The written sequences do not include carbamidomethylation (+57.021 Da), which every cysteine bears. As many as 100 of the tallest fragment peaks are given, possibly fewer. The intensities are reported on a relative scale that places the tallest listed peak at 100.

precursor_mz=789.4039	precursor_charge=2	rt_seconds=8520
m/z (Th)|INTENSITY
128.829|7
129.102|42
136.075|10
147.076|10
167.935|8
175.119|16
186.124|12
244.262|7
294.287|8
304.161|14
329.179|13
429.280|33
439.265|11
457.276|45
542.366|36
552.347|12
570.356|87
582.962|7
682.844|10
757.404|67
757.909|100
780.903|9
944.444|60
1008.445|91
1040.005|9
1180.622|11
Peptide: KGTGIIPSPM[+15.9949]FEER (strong, 90%)
Molecular formula: C69H112N18O22S; Calculated monoisotopic mass: 1576.7919 Da; Mass error: +0.8 ppm; Matched intensity: 81%; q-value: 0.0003; From protein: MAGUK p55 subfamily member 2 (TRIADDRAFT_63748, B3RRY4); Position in protein: 291-304
Interpreted peaks: y1 (175.119); b2 (186.124); y2 (304.161); GTGI internal (329.179); a5 (429.280); b5-H2O (439.265); b5 (457.276); a6 (542.366); b6-H2O (552.347); b6 (570.356); p-CH4SO^2 (757.404); p-CH4SO^2+i (757.909); y8-CH4SO (944.444); y8 (1008.445)

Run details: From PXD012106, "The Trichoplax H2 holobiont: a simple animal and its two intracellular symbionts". organism=Trichoplax sp. H2. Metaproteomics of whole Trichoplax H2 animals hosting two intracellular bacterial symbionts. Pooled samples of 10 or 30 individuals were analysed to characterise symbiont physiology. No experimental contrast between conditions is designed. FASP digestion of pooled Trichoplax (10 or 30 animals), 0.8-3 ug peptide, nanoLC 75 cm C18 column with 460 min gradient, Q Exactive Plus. Conditions of this sample: material: whole animals. Proteins were cut into peptides with trypsin. Fragmentation: HCD.